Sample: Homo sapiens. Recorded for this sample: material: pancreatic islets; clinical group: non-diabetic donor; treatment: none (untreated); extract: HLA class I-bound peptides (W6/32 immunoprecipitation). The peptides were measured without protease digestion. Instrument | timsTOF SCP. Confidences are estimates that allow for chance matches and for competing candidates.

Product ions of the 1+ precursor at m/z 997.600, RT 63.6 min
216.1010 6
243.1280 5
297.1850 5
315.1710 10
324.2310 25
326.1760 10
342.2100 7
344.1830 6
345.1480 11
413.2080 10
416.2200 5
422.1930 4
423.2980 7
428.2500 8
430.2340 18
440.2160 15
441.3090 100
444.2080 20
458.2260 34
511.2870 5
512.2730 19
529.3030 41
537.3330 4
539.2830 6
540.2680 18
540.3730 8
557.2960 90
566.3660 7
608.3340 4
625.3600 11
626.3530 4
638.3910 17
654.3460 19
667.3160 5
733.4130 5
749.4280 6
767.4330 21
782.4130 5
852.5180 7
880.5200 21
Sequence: LETNVPLLV, probability 0.99
Modified residues: none | Chemical formula: C46H80N10O14 | Calculated mass: 996.5855 Da | Bonds covered: 6 of 8
Annotation:
441.3090	y4
557.2960	b5
529.3030	a5
458.2260	b4
324.2310	PLL internal
880.5200	b8
767.4330	b7
444.2080	ETNV internal
654.3460	b6
430.2340	a4
540.2680	b5-NH3
440.2160	b4-H2O
345.1480	ETN internal
315.1710	TNV internal
540.3730	y5
423.2980	y4-H2O
852.5180	a8
539.2830	b5-H2O
216.1010	TN internal
749.4280	b7-H2O
344.1830	b3
626.3530	a6